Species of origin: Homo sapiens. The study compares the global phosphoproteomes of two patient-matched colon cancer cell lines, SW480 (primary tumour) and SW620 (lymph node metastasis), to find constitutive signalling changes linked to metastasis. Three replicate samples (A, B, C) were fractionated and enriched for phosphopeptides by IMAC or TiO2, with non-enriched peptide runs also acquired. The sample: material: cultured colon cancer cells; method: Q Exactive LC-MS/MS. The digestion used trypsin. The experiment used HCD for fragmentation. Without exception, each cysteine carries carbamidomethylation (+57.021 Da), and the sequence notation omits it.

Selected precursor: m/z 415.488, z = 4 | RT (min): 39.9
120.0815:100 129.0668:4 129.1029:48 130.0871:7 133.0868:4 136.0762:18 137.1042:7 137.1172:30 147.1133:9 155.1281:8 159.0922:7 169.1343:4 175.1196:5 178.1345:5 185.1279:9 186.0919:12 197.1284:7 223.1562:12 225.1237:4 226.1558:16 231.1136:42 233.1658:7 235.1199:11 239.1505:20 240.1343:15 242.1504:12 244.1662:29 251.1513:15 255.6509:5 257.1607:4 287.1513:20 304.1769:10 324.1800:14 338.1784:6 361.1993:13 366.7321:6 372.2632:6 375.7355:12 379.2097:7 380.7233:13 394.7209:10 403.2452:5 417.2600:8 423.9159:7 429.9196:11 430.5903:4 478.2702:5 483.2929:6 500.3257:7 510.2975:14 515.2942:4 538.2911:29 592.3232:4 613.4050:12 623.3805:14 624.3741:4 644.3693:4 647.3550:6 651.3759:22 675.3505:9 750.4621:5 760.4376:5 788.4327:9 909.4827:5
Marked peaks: 120.08 -> immonium F, 129.10 -> y1-H2O, 130.09 -> y1-NH3, 147.11 -> y1, 226.16 -> y2-H2O, 231.11 -> a2, 242.15 -> y4-NH3++, 244.17 -> y2, 338.18 -> b5++, 372.26 -> y3, 375.74 -> y6++, 379.21 -> HIQ internal, 417.26 -> LFR internal, 429.92 -> y10+++, 483.29 -> y4-NH3, 500.33 -> y4, 538.29 -> FRPH internal, 613.41 -> y5, 644.37 -> y10++, 675.35 -> b5, 750.46 -> y6, 909.48 -> b7
Top candidate: [Gln->pyro-Glu]-QFLFRPHHIQKPK [almost certain]
Formula: C80H119N23O16 | Calculated monoisotopic mass: 1657.9205 Da | Share of listed intensity explained: 49% | Backbone bonds with an ion: 8 of 12 | Source protein: Ubiquitin-like modifier-activating enzyme 6 (UBA6, A0AVT1) | Taxon: Homo sapiens | Precursor neutral mass: 1657.923 Da